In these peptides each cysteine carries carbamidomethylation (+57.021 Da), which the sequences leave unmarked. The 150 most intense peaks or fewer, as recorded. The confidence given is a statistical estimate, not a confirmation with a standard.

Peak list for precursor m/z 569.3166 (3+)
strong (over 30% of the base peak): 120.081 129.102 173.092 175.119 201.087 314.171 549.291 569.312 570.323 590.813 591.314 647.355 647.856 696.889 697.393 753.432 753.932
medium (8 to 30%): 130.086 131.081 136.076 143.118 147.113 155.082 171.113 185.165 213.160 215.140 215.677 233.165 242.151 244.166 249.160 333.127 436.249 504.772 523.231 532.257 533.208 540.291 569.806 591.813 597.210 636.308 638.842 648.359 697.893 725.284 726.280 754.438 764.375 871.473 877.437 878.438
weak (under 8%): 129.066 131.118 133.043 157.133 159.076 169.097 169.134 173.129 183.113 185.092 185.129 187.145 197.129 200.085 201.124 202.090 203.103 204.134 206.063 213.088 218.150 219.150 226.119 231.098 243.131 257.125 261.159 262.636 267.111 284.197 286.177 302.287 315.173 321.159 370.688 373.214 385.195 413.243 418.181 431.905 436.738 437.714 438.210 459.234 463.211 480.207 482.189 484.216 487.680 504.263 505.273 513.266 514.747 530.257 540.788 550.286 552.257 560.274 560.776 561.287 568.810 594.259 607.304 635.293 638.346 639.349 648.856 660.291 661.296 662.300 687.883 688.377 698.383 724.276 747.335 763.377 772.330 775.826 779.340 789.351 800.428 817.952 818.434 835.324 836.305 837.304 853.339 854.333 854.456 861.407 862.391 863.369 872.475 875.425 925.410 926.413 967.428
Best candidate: AELVLTAHPTEVNRR, firm, 99%
Modified residues: none
Error: +0.5 ppm
Explained intensity: 47%
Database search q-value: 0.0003
Source protein: phosphoenolpyruvate carboxylase (PPC, D8LTN1)
Residues: 183-197
Observed mass: 1704.928 Da
Order not shown by the fragments: P9-R14
Fragment matches: 173.092: a2, 175.119: y1, 185.165: internal LV-CO, 187.145: internal LT-CO, 197.129: internal LT-H2O, 201.087: b2, 202.090: b2+i, 203.103: internal TE-CO, 213.088: internal TE-H2O, 213.160: internal LV, 215.140: internal LT, 231.098: internal TE, 286.177: a3, 314.171: b3, 315.173: b3+i, 413.243: b4, 504.772: y8(2+), 505.273: y8(2+)+i, 540.291: y9(2+), 540.788: y9(2+)+i, 590.813: y10(2+), 591.314: y10(2+)+i, 591.813: y10(2+)+2i, 638.346: y11-H2O(2+), 638.842: y11-NH3(2+), 639.349: y11-NH3(2+)+i, 647.355: y11(2+), 647.856: y11(2+)+i, 648.359: y11(2+)+2i, 648.856: y11(2+)+3i, 687.883: y12-H2O(2+), 696.889: y12(2+), 697.393: y12(2+)+i, 697.893: y12(2+)+2i, 753.432: y13(2+), 753.932: y13(2+)+i, 754.438: y13(2+)+2i, 817.952: y14(2+), 854.456: y7-NH3, 871.473: y7, 872.475: y7+i

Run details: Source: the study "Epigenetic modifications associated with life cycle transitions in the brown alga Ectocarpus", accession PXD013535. The sample was prepared from Ectocarpus siliculosus. Conditions of this sample: strain: Ec32; material: histones from isolated nuclei; extract: acid-extracted histones, SDS-PAGE gel band, protease digest. The enzyme used for digestion was trypsin. Which instrument and fragmentation? Q Exactive HF-X and HCD.